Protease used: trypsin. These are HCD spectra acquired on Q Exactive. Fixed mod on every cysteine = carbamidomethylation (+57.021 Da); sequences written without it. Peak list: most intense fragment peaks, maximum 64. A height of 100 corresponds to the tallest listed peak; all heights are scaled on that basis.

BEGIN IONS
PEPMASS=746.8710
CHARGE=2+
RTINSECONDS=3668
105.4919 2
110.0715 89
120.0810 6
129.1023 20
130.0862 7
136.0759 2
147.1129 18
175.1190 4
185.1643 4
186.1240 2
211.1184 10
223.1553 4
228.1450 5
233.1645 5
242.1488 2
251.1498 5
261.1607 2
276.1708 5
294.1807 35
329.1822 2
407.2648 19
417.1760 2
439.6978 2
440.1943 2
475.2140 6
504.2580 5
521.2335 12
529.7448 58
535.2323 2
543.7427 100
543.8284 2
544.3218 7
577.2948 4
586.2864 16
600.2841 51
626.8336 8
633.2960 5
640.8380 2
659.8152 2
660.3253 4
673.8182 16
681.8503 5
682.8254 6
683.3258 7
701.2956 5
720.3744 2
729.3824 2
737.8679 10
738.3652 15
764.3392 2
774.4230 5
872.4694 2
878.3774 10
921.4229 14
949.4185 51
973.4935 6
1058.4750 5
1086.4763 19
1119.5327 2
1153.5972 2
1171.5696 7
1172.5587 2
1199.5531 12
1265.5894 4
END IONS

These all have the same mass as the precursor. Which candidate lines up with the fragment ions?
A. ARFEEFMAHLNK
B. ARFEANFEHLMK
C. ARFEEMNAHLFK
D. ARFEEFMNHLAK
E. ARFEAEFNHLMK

C
For the b and y ions, the match counts are 7 for A, 6 for B, 18 for C, 6 for D and 6 for E.

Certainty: 0.99
Fragment ions: 110.0715: imm(H) | 120.0810: imm(F) | 129.1023: y1-H2O | 130.0862: y1-NH3 | 147.1129: y1 | 211.1184: b2-NH3 | 223.1553: internal HL-CO | 228.1450: b2 | 233.1645: internal LF-CO | 251.1498: internal HL | 261.1607: internal LF | 276.1708: y2-H2O | 294.1807: y2 | 407.2648: y3 | 439.6978: b7(2+) | 475.2140: b8(2+) | 504.2580: b4 | 535.2323: b9-NH3(2+) | 543.7427: b9(2+) | 544.3218: y4 | 600.2841: b10(2+) | 633.2960: b5 | 673.8182: b11(2+) | 737.8679: parent-H2O(2+) | 738.3652: parent-H2O(2+) M+1 | 764.3392: b6 | 878.3774: b7 | 921.4229: a8 | 949.4185: b8 | 1058.4750: a9 | 1086.4763: b9 | 1171.5696: a10 | 1199.5531: b10 | 1265.5894: y10